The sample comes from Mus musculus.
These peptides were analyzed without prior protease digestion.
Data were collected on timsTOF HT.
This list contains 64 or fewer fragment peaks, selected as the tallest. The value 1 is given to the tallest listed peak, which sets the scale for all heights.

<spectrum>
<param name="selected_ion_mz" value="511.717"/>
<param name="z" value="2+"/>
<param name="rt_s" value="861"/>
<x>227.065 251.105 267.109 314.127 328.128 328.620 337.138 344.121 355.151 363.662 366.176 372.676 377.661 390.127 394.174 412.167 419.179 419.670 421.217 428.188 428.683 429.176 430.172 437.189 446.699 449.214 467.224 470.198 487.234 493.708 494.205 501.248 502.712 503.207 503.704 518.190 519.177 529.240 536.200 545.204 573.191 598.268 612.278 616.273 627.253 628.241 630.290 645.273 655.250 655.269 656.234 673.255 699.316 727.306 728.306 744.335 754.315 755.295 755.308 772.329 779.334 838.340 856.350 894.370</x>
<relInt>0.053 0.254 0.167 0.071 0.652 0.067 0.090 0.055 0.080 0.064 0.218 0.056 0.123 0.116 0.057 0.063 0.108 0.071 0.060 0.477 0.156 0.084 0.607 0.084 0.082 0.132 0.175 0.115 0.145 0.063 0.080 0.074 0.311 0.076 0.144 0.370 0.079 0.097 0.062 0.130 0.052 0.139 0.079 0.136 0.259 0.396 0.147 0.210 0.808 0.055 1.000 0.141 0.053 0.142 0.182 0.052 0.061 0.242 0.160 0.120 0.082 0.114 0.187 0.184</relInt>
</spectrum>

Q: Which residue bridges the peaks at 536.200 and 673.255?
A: The interval measures 137.055 and matches histidine (H), residue mass 137.059.

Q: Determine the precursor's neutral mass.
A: The value is 1021.419 Da, the product of (m/z − 1.00728) and 2.

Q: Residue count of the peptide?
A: It contains 8 residues.

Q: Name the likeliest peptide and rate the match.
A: QDYEHVTM
Posterior probability: 99%

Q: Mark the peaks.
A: y(2)+ = 251.105, y(4)+ = 487.234, y(5)+ = 616.273, y(6)+ = 779.334, y(7)+ = 894.370, b(4)+ = 536.200, b(5)+ = 673.255, b(5)++ = 337.138, b(6)+ = 772.329, b(7)++ = 437.189, y(5)-H2O+ = 598.268, b(2)-NH3+ = 227.065, b(3)-NH3+ = 390.127, b(4)-H2O+ = 518.190, b(4)-NH3+ = 519.177, b(5)-H2O+ = 655.250, b(5)-NH3+ = 656.234, b(5)-H2O++ = 328.128, b(5)-NH3++ = 328.620, b(6)-H2O+ = 754.315, b(6)-NH3+ = 755.295, b(6)-H2O++ = 377.661, b(7)-NH3+ = 856.350, b(7)-H2O++ = 428.188, b(7)-NH3++ = 428.683, a(6)+ = 744.335, precursor-H2O++ = 502.712, precursor-NH3++ = 503.207, internal EH = 267.109, internal EHV = 366.176, internal YEH = 430.172, internal EHVT = 467.224, internal YEHV = 529.240